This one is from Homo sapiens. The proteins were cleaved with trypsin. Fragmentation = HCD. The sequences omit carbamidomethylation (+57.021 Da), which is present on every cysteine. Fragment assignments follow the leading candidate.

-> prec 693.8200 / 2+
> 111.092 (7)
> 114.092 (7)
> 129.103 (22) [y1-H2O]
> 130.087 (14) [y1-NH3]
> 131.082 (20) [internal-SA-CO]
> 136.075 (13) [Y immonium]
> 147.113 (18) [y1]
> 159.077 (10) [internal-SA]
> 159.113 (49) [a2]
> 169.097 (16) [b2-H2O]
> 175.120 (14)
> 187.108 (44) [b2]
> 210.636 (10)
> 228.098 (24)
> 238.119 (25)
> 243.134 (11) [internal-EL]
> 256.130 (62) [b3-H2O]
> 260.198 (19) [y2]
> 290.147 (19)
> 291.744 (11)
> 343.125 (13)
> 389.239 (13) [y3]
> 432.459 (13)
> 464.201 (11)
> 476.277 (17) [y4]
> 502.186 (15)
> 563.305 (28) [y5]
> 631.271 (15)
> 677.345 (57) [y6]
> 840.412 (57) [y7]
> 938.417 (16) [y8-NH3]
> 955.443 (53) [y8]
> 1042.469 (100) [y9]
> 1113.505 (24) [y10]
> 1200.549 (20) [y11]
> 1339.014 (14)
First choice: VSSASDYNSSELK, firm
Chemical formula: C57H91N15O25
Calculated mass: 1385.6311 Da
Explained intensity: 78%
Backbone bonds with an ion: 11 of 12